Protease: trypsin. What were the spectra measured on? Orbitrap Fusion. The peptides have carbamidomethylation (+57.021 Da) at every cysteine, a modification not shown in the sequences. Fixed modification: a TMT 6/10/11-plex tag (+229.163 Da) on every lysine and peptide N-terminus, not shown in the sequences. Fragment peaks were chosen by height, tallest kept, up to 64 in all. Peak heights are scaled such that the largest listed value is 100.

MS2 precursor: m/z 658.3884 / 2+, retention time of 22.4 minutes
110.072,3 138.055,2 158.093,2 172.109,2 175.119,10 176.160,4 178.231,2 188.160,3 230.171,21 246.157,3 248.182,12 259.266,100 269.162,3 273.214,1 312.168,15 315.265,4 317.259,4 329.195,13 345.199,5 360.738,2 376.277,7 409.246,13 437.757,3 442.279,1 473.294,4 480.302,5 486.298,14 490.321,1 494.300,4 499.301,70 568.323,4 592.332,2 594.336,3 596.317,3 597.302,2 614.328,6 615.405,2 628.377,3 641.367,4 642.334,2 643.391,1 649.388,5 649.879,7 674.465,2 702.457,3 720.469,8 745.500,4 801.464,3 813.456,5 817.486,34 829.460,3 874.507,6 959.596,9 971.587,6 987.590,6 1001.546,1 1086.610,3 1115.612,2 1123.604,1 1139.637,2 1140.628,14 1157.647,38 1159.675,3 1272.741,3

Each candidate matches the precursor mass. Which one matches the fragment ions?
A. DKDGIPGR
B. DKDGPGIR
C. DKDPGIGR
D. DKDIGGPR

DKDGIPGR, labeled A.

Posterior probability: 99%
Peak labels: 175.119 -> y1, 329.195 -> y3, 442.279 -> y4, 499.301 -> y5, 614.328 -> y6, 971.587 -> y7, 486.298 -> y7(2+), 345.199 -> b1, 702.457 -> b2, 817.486 -> b3, 874.507 -> b4, 437.757 -> b4(2+), 987.590 -> b5, 494.300 -> b5(2+), 158.093 -> y1-17, 312.168 -> y3-17, 596.317 -> y6-18, 597.302 -> y6-17, 674.465 -> a2, 959.596 -> a5, 649.388 -> parent-18(2+), 649.879 -> parent-17(2+), 473.294 -> int(KD), 230.171 -> intact tag